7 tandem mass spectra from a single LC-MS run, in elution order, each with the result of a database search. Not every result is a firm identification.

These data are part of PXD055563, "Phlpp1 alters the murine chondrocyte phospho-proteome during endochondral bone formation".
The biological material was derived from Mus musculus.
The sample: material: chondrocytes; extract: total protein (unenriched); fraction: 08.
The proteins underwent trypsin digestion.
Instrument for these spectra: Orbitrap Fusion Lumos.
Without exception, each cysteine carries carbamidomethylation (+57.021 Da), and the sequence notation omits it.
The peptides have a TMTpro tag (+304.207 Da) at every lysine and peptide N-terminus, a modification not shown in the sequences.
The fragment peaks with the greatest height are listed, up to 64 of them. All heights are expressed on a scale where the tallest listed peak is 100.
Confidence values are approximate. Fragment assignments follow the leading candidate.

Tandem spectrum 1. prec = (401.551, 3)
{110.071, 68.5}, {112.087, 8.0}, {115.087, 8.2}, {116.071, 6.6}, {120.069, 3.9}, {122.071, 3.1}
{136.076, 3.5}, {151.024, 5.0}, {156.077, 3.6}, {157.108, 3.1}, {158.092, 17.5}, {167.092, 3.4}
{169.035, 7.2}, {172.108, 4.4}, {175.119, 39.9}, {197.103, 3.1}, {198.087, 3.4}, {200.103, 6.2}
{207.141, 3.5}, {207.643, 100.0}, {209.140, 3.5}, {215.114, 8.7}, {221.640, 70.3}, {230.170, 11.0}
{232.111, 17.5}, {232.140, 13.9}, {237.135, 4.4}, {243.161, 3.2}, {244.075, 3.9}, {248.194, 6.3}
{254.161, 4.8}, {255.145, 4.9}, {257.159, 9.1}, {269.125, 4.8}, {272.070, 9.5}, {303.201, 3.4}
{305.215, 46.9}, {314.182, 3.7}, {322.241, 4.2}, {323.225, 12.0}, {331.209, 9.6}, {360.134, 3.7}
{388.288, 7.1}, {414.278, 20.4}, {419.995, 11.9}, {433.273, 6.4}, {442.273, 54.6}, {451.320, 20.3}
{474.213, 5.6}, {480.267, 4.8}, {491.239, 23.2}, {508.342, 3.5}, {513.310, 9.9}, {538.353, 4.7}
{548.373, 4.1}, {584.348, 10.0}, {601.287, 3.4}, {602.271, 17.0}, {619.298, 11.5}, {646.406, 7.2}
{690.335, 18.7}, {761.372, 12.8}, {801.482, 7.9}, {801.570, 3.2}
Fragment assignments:
110.071	imm. H
112.087	imm. R-NH3
157.108	y1-H2O
158.092	y1-NH3
172.108	internal AQ-CO
175.119	y1
200.103	internal AQ
215.114	y2-NH3
221.640	b1++
232.140	y2
257.159	b2++
305.215	cleaved tag
314.182	y3-NH3
331.209	y3
360.134	internal AQC
414.278	a1
442.273	b1
474.213	y4-NH3
491.239	y4
513.310	b2
584.348	b3
602.271	y5-NH3
619.298	y5
690.335	y6
761.372	y7
Likeliest peptide: HAAQCVGR 99%
Formula: C43[13C]7H84N16[15N]2O14S | From protein: General transcription and DNA repair factor IIH helicase subunit XPD (Ercc2, O08811) | Species: Mus musculus | Measured neutral mass: 1201.631 Da | Order taken from the database: none

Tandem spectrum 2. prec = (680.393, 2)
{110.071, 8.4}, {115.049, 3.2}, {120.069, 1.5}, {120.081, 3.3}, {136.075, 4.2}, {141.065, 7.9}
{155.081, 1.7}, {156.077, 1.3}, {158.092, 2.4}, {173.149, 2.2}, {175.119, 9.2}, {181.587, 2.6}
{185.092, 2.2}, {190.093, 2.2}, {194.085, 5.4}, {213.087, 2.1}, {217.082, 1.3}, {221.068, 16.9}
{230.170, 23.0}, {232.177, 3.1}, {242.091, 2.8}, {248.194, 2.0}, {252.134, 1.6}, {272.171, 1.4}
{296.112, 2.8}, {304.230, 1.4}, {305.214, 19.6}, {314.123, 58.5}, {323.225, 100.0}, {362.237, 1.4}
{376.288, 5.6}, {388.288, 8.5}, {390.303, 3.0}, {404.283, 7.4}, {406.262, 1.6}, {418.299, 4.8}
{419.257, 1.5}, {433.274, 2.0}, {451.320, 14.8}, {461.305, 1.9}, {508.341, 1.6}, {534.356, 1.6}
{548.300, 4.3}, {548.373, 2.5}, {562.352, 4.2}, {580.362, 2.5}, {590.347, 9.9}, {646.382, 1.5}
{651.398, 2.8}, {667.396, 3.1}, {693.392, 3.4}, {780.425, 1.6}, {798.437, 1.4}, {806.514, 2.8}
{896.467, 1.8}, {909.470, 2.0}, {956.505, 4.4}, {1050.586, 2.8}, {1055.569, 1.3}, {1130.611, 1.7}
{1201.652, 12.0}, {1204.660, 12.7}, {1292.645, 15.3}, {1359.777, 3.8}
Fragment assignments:
305.214	cleaved tag
376.288	a1
404.283	b1
451.320	y1
461.305	b2
534.356	a3
562.352	b3
580.362	y2
667.396	y3
693.392	b4
780.425	b5
798.437	y4
909.470	b6
956.505	y6
1359.777	precursor
Likeliest peptide: VGTMSEK 90%
Formula: C46[13C]14H104N10[15N]4O18S | From protein: Four and a half LIM domains protein 1 (Fhl1, A2AEX6) | Species: Mus musculus | Measured neutral mass: 1358.771 Da | Order taken from the database: none

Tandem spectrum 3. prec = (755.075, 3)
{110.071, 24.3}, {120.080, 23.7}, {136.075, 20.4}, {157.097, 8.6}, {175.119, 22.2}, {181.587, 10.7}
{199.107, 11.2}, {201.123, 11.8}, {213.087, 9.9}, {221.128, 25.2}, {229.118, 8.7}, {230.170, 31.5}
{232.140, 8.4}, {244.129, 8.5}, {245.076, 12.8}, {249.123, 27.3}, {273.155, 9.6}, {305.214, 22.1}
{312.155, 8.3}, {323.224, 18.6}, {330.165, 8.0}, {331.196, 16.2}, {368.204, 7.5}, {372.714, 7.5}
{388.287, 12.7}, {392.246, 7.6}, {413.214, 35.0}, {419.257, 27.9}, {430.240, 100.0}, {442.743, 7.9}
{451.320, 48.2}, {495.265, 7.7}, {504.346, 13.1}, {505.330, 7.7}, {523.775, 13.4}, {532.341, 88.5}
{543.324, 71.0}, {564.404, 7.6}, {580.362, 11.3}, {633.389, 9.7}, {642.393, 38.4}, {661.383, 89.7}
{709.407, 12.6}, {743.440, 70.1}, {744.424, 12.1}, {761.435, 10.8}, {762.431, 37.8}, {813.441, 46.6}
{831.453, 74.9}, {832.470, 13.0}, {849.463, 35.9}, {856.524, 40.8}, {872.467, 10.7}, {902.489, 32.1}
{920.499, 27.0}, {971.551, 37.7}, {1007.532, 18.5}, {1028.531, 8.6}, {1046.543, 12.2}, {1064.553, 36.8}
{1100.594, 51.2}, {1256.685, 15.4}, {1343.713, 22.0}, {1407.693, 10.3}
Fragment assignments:
157.097	internal GV
175.119	y1
199.107	internal PT
201.123	internal TV
229.118	internal VE
232.140	y2
244.129	internal SGV
245.076	internal ED
305.214	cleaved tag
312.155	internal DIT-H2O
330.165	internal DIT
413.214	y4-NH3
419.257	b2
430.240	y4
504.346	a3
532.341	b3
543.324	y5
633.389	a4
642.393	y6
661.383	b4
743.440	y7
744.424	b5-H2O
762.431	b5
831.453	b6-H2O
849.463	b6
856.524	y8
902.489	b7-H2O
920.499	b7
971.551	y9
1007.532	b8
1046.543	b9-H2O
1064.553	b9
1100.594	y10
1256.685	y12
1343.713	y13
1407.693	b12
Likeliest peptide: GGLETSASGVEDITVLPTGR 99%
Formula: C90[13C]7H164N24[15N]2O35 | From protein: Aggrecan core protein (Acan, Q61282) | Species: Mus musculus | Measured neutral mass: 2262.203 Da | Order taken from the database: G1-G2, P17-T18

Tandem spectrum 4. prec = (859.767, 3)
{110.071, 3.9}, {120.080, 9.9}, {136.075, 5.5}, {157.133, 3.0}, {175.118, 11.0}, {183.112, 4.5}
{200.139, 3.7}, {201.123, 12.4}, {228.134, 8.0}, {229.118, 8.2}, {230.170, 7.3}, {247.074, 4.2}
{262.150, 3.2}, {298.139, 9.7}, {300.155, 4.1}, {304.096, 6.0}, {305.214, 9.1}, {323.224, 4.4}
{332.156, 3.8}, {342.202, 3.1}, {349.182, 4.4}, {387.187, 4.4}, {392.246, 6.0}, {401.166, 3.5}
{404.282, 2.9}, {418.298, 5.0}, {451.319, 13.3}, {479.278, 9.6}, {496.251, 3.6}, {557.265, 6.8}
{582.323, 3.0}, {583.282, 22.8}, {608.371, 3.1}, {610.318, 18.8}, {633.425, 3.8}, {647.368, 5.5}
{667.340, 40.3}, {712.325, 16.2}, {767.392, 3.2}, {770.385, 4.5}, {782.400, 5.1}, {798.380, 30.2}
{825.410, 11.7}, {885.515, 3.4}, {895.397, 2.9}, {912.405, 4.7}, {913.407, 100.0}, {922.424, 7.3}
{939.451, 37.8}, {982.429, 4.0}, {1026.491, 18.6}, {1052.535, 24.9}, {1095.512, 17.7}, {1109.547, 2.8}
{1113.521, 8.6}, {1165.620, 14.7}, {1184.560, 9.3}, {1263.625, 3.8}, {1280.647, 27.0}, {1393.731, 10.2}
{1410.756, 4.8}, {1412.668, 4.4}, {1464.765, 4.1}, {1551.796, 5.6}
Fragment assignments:
120.080	imm. F
175.118	y1
183.112	internal IS-H2O
200.139	internal IN-CO
201.123	internal IS
228.134	internal IN
229.118	internal DI
247.074	internal MD
262.150	y2
300.155	internal AID
304.096	internal GMD
305.214	cleaved tag
332.156	y3-NH3
342.202	internal IDL
349.182	y3
387.187	internal DISA
392.246	b1
479.278	b2
496.251	y4
582.323	a3
583.282	y5
610.318	b3
667.340	b4
712.325	y6
767.392	y14-H2O++
770.385	a5
798.380	b5
825.410	y7
895.397	b6-H2O
913.407	b6
922.424	y8-NH3
939.451	y8
1026.491	b7
1052.535	y9
1095.512	b8-H2O
1113.521	b8
1165.620	y10
1184.560	b9
1263.625	y11-NH3
1280.647	y11
1393.731	y12
1412.668	b11
1464.765	y13
1551.796	y14
Likeliest peptide: SSMGMDISAIDLINIESFSSR 99%
Formula: C103[13C]7H182N26[15N]2O38S2 | From protein: Nucleolar protein 56 (Nop56, Q9D6Z1) | Species: Mus musculus | Measured neutral mass: 2576.279 Da | Order taken from the database: none

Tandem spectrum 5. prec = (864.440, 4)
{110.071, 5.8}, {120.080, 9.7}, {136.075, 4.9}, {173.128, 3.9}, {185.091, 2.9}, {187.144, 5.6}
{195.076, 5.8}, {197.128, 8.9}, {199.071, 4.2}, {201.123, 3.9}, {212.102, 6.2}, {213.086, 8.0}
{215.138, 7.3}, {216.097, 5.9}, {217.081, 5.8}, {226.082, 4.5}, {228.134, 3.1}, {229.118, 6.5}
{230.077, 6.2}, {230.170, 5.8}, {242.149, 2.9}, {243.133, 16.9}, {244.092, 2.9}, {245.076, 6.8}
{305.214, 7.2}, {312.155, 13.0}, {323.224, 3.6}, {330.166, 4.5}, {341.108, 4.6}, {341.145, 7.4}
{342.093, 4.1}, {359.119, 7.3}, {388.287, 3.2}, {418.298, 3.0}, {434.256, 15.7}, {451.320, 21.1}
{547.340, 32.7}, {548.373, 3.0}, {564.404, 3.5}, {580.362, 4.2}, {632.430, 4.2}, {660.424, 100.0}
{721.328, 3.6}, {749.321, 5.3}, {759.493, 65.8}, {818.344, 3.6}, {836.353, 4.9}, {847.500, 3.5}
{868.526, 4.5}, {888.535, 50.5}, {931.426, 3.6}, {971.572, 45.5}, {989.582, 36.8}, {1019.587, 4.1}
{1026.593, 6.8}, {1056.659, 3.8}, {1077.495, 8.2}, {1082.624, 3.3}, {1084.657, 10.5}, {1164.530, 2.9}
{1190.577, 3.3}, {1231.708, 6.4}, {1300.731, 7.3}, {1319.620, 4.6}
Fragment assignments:
110.071	imm. H
173.128	internal SL-CO
187.144	internal TL-CO
197.128	internal TL-H2O
199.071	internal ES-H2O
201.123	internal SL
212.102	internal PN
215.138	internal TL
216.097	internal NT
217.081	internal ES
226.082	internal NE-H2O
228.134	internal LN
229.118	internal VE
230.077	internal ND
242.149	internal IQ
243.133	y2-H2O
244.092	internal NE
245.076	internal DE
305.214	cleaved tag
312.155	internal VET-H2O
330.166	internal VET
341.108	internal END-H2O
341.145	internal PNE
359.119	internal END
434.256	b1
547.340	b2
632.430	a3
660.424	b3
759.493	b4
888.535	b5
971.572	b6-H2O
989.582	b6
1084.657	b7-H2O
1231.708	b8
1300.731	b9-H2O
Likeliest peptide: ELLVETLESLNTPNEAEAHSIQLENDEI 90%
Formula: C142[13C]7H241N35[15N]2O56 | From protein: Cell growth regulator with EF hand domain protein 1 (Cgref1, Q8R1U2) | Species: Mus musculus | Measured neutral mass: 3453.731 Da | Order taken from the database: L7-E8, S9-I28

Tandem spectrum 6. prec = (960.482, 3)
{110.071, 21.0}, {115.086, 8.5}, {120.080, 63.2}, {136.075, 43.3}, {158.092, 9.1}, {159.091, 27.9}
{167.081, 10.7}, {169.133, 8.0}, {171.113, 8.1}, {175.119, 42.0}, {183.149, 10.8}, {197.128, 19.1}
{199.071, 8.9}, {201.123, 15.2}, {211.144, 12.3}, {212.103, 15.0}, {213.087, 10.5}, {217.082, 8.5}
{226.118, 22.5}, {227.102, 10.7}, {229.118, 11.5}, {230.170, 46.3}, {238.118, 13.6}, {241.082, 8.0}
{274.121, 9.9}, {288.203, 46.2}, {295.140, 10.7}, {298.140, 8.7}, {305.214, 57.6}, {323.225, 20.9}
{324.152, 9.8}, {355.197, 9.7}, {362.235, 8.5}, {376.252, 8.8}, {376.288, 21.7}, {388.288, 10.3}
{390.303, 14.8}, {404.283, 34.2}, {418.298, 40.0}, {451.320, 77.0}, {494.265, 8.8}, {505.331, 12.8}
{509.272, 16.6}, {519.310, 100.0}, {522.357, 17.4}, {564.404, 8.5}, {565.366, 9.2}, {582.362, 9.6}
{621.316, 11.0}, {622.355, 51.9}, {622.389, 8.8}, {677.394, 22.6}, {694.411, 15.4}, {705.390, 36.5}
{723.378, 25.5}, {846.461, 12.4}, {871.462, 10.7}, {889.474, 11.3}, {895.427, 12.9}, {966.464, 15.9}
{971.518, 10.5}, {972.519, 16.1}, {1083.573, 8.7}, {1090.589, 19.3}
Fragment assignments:
120.080	imm. F
136.075	imm. Y
158.092	y1-NH3
175.119	y1
274.121	internal AMA
288.203	y2
305.214	cleaved tag
362.235	b1
509.272	b2
622.355	b3
Likeliest peptide: GM(ox)IPQSAVDTAMASTLANFYSDLR 60%; other 40%
Measured neutral mass: 2878.424 Da

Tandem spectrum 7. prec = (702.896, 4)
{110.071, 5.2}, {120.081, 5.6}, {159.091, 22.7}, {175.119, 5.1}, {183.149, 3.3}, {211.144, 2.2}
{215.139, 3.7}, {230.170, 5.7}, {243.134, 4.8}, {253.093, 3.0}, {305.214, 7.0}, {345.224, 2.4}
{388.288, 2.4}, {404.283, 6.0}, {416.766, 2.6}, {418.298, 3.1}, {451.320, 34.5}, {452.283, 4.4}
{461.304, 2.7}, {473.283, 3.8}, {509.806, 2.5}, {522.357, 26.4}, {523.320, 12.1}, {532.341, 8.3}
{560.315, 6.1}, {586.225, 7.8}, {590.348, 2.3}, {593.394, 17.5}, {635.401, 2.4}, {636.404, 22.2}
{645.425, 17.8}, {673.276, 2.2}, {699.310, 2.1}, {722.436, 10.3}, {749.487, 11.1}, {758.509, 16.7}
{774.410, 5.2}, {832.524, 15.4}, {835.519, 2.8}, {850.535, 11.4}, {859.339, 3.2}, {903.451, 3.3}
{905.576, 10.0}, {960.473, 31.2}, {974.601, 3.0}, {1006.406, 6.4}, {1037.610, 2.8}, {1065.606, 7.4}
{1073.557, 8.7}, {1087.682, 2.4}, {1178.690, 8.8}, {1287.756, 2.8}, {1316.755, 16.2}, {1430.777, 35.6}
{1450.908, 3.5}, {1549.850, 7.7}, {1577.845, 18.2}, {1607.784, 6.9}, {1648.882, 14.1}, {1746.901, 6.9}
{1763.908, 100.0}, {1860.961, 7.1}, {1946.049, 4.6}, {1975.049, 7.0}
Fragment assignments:
110.071	imm. H
120.081	imm. F
183.149	internal PL-CO
211.144	internal PL
215.139	internal LE-CO
243.134	internal LE
253.093	internal HD
305.214	cleaved tag
404.283	b1
451.320	y1
461.304	b2
522.357	y2
532.341	b3
593.394	y3
645.425	b4
722.436	y4
758.509	b5
835.519	y5
905.576	b6
1037.610	a7
1065.606	b7
1178.690	b8
1430.777	b10
1577.845	b11
1648.882	b12
1763.908	b13
1860.961	b14
Likeliest peptide: VGALIFCLHDFADPLLEAAK 99%
Formula: C118[13C]14H208N26[15N]4O34S | From protein: Ceramide synthase 5 (Cers5, Q9D6K9) | Species: Mus musculus | Measured neutral mass: 2807.555 Da | Order taken from the database: H9-D10
Probable second peptide in the scan: FALITWIGEDVSGLQR [z=3] - y1 175.119, y4 473.283, b2 523.320, y5 560.315, b3 636.404, b4 749.487, y7 774.410, b5 850.535, y8 903.451, y9 960.473, y10 1073.557, b11 1549.850